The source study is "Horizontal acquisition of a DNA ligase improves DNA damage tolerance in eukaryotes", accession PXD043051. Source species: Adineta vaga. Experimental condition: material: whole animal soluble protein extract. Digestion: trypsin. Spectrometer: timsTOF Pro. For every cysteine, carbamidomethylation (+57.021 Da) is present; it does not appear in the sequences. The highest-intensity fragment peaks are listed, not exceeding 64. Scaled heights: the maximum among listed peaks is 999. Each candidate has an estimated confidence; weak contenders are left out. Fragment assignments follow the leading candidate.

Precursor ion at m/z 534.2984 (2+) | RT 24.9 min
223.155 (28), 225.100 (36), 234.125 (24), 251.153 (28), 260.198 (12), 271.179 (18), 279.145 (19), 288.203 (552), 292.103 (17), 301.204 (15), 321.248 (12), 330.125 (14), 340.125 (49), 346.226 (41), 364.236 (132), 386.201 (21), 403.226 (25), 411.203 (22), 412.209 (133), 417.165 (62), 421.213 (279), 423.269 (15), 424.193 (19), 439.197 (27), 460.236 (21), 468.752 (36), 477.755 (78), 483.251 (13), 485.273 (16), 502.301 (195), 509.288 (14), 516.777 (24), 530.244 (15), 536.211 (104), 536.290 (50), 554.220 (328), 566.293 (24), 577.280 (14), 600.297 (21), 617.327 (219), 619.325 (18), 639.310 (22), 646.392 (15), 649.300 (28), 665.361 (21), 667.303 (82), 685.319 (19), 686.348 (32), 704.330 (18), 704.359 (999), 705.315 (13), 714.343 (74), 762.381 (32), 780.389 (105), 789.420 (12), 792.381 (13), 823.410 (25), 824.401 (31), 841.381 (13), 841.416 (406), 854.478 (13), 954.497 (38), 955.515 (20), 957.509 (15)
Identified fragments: 288.20 y2 +IR; 403.23 y3 +D; 502.30 y4 +V; 617.33 y5 +D; 704.36 y6 +S; 841.42 y7 +H; 421.21 y7^2; 954.50 y8 +L; 477.76 y8^2; 364.24 b3 +LLH; 566.29 b5 +SD; 665.36 b6 +V; 780.39 b7 +D; 271.18 y2-17; 386.20 y3-17; 485.27 y4-17; 600.30 y5-17; 686.35 y6-18; 823.41 y7-18; 824.40 y7-17; 412.21 y7-18^2; 468.75 y8-18^2; 346.23 b3-18; 762.38 b7-18; 223.16 int(LH-28); 225.10 int(HS); 251.15 int(LH); 340.13 int(HSD); 417.17 int(SDVD)
Rank 1: LLHSDVDIR
Probability correct: 0.99
Mods: none; Backbone bonds with an ion: 7 of 8; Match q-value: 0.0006; Observed mass: 1066.582 Da; Order not shown by the fragments: I8-R9